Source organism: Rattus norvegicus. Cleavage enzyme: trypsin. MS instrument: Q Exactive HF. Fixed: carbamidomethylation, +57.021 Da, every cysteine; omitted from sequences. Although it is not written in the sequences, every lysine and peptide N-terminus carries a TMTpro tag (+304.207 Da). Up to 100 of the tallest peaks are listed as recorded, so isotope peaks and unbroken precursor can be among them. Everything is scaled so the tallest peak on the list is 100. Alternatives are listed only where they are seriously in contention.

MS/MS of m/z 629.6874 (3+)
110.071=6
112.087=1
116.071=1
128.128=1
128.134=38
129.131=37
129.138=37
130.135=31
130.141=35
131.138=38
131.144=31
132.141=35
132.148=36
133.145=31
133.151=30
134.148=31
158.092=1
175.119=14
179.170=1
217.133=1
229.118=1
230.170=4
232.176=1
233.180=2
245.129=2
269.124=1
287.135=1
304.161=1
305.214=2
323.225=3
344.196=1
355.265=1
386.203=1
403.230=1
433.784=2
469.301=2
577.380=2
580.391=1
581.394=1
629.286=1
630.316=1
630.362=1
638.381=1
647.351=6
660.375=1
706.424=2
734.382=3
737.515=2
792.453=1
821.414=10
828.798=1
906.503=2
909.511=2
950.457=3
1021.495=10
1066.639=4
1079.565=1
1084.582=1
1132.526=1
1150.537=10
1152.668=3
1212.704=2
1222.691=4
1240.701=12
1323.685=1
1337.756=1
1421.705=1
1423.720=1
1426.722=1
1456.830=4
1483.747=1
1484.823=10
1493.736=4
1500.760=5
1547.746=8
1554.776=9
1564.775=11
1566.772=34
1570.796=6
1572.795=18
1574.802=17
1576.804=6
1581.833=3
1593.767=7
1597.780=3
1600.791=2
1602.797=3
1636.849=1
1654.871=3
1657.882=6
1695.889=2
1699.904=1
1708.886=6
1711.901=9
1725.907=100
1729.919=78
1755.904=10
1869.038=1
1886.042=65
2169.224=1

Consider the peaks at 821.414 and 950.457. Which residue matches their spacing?
They sit 129.043 apart, and that matches glutamate (E) (residue mass 129.043).

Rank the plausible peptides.
KEAESSPFVER
Probability correct: 0.99
Competing matches: none close

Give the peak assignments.
131.138 tag reporter, 128.134 tag reporter, 129.138 tag reporter, 129.131 tag reporter, 132.148 tag reporter, 132.141 tag reporter, 130.141 tag reporter, 134.148 tag reporter, 133.145 tag reporter, 130.135 tag reporter, 131.144 tag reporter, 133.151 tag reporter, 175.119 y1+, 1240.701 b6+, 1484.823 b8+, 1150.537 y10+, 821.414 y7+, 1021.495 y9+, 647.351 y5+, 1222.691 b6-H2O+, 1456.830 a8+, 1066.639 b4+, 950.457 y8+, 734.382 y6+, 469.301 b3++, 737.515 b1+, 433.784 b2++, 1212.704 a6+, 305.214 cleaved tag, 158.092 y1-NH3+, 792.453 b9++, 1132.526 y10-H2O+, 386.203 y3-NH3+, 128.128 tag reporter, 304.161 y2+, 660.375 b7-H2O++, 287.135 y2-NH3+, 403.230 y3+, 1337.756 b7+, 112.087 immonium R-NH3

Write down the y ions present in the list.
y1, y2, y3, y5, y6, y7, y8, y9 and y10.

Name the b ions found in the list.
b1, b2, b3, b4, b6, b7, b8 and b9.

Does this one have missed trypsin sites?
Missed cleavages: 1; C-terminal to K1.

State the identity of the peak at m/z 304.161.
The peak at m/z 304.161 is the ion y2+, which here means the last 2 residues (ER), charge 1+.